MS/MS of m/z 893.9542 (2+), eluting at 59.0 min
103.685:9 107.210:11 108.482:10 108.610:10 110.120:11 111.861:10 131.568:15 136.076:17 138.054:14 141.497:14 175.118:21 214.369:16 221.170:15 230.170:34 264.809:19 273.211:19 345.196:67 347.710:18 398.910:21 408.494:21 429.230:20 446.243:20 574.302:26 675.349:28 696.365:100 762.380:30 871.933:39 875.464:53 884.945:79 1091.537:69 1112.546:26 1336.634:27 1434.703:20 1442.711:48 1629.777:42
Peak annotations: 175.118: y1 +R, 696.365: y6, 1112.546: y10, 1442.711: y13 +TQT, 345.196: b1 +(tmt)-D, 446.243: b2 +T, 574.302: b3 +Q, 675.349: b4 +T, 762.380: b5 +S, 875.464: b6 +I, 1091.537: b8 +TD, 1336.634: b11 +SSA, 884.945: precursor-H2O^2, 136.076: imm Y, 230.170: whole tag
Likeliest peptide: (tmt)-DTQTSITDSSALYR (99%)
Modified residues: a TMT 6/10/11-plex tag on the N-terminus | Calculated mass: 1785.8948 Da | Precursor error: -0.5 ppm | Matched intensity: 65% | Backbone bonds with an ion: 9 of 13 | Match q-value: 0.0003 | Protein match: Signal recognition particle receptor subunit beta (SRPRB, A0ABI7XYM7) | Taxon: Felis catus

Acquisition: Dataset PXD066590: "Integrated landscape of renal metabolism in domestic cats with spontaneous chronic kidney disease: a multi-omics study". The material is from Felis catus. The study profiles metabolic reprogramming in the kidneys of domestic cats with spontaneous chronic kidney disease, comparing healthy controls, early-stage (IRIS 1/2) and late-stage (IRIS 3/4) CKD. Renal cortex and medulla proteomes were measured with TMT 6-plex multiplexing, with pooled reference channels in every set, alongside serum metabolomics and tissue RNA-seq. Sample conditions: material: kidney cortex. The digest was prepared with trypsin. Run on Orbitrap Fusion Lumos.